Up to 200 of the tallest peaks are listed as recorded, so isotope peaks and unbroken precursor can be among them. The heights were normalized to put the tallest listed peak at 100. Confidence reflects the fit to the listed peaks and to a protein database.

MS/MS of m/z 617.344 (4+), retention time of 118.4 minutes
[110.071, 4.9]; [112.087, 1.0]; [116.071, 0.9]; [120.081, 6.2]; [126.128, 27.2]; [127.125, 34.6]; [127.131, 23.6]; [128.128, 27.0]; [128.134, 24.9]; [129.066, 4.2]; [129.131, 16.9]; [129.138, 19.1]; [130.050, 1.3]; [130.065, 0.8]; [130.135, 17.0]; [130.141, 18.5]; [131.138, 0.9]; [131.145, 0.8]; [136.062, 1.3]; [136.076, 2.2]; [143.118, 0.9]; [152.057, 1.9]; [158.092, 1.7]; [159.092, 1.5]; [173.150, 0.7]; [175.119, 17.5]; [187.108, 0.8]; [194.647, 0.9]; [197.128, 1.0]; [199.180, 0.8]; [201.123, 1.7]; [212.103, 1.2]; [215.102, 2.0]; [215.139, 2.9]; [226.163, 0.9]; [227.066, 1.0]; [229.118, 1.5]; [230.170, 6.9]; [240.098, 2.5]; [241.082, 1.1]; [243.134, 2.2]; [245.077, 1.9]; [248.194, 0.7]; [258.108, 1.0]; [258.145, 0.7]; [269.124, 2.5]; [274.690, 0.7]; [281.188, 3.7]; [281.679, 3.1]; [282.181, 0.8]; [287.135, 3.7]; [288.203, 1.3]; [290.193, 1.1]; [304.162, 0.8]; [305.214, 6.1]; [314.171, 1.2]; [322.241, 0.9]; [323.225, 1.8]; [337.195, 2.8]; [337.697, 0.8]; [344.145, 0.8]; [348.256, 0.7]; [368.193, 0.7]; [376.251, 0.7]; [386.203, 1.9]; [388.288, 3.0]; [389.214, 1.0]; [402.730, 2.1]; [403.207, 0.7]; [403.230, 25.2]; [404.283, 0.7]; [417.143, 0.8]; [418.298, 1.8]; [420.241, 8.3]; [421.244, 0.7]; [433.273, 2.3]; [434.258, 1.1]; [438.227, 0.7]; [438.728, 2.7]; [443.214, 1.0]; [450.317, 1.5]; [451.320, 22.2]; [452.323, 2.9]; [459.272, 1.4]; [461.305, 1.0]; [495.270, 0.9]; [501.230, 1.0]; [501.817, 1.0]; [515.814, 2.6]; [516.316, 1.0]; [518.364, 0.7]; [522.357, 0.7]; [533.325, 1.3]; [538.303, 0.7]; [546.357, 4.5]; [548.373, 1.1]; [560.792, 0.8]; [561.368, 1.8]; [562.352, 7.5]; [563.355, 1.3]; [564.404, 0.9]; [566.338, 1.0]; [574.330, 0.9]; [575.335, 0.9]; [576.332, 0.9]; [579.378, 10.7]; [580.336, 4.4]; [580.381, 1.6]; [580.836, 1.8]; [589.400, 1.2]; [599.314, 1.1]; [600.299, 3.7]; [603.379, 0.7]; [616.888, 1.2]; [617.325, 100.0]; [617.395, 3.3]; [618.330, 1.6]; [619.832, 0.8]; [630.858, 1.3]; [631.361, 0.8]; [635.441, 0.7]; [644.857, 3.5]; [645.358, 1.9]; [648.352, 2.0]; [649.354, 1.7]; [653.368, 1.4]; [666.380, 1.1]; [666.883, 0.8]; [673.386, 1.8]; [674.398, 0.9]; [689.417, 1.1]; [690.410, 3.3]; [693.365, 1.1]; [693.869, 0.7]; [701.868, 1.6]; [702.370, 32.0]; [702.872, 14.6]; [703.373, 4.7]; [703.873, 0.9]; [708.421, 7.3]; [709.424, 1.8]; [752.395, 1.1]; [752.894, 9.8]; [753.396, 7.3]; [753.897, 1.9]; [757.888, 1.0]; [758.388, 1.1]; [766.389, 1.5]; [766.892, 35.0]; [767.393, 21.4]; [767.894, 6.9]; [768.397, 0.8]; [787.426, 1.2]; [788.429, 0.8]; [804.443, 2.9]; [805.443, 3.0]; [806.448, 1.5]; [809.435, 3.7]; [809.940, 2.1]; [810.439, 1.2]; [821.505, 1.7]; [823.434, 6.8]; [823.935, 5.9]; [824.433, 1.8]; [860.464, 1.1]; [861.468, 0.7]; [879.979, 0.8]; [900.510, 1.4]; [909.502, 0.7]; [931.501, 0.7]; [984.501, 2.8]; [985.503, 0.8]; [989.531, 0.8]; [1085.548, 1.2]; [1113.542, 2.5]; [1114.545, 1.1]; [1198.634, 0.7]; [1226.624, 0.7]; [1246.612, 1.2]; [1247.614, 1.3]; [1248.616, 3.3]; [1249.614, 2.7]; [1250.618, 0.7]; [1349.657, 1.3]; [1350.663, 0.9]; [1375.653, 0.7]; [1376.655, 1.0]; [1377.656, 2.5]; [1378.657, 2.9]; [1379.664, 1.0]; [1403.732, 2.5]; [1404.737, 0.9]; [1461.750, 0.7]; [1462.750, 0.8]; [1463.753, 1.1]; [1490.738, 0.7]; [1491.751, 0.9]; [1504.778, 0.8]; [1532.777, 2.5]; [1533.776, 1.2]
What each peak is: 451.320 = y1, 226.163 = y1^2, 579.378 = y2, 290.193 = y2^2, 708.421 = y3, 821.505 = y4, 420.241 = b1, 533.325 = b2, 402.730 = b4^2, 459.272 = b5^2, 515.814 = b6^2, 580.336 = b7^2, 644.857 = b8^2, 1403.732 = b9, 702.370 = b9^2, 1532.777 = b10, 766.892 = b10^2, 823.434 = b11^2, 879.979 = b12^2, 561.368 = y2-H2O, 562.352 = y2-NH3, 281.679 = y2-NH3^2, 690.410 = y3-H2O, 787.426 = b4-NH3, 900.510 = b5-NH3, 693.365 = b9-H2O^2, 757.888 = b10-H2O^2, 1504.778 = a10, 201.123 = int. DL-CO, 215.139 = int. LE-CO, 227.066 = int. ED-H2O, 229.118 = int. DL, 240.098 = int. EQ-H2O, 243.134 = int. LE, 245.077 = int. ED, 258.108 = int. EQ, 112.087 = Imm-R-NH3, 305.214 = cleaved tag, 126.128 = tag reporter, 127.125 = tag reporter, 127.131 = tag reporter, 128.128 = tag reporter, 128.134 = tag reporter, 129.131 = tag reporter, 129.138 = tag reporter, 130.135 = tag reporter, 130.141 = tag reporter, 131.138 = tag reporter, 131.145 = tag reporter, 282.181 = y2-NH3^2+i, 421.244 = b1+i, 452.323 = y1+i, 516.316 = b6^2+i, 563.355 = y2-NH3+i, 580.381 = y2+i, 580.836 = b7^2+i, 645.358 = b8^2+i, 693.869 = b9-H2O^2+i, 702.872 = b9^2+i, 703.373 = b9^2+2i, 703.873 = b9^2+3i, 709.424 = y3+i, 758.388 = b10-H2O^2+i, 767.393 = b10^2+i, 767.894 = b10^2+2i, 768.397 = b10^2+3i, 823.935 = b11^2+i, 824.433 = b11^2+2i, 1404.737 = b9+i, 1533.776 = b10+i
Likeliest peptide: [TMTpro]-DIRDLLEEDELLEQK[TMTpro] 0.99
Modified residues: a TMTpro tag on the N-terminus and a TMTpro tag on K15
Formula: C95[13C]14H182N22[15N]4O37
Calculated monoisotopic mass: 2465.3510 Da
Share of listed intensity explained: 58%
Protein match: Tyrosine-protein phosphatase non-receptor type 23 (PTPN23, Q9H3S7)
Residues: 458-472
Precursor neutral mass: 2465.347 Da
Order not fixed by the main ion series: R3-D4
Apparently also in the isolation window: [TMTpro]-EVDVGLAADVGTLQR [z=3] - 175.119 = y1, 574.330 = y5, 648.352 = b3, 788.429 = y7, 804.443 = b5

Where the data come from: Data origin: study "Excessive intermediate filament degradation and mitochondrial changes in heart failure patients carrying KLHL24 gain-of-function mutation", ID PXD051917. In terms of species, the sample is from Homo sapiens. The sample was digested using trypsin. For these measurements the instrument was Orbitrap Exploris 480 and fragmentation was done by HCD.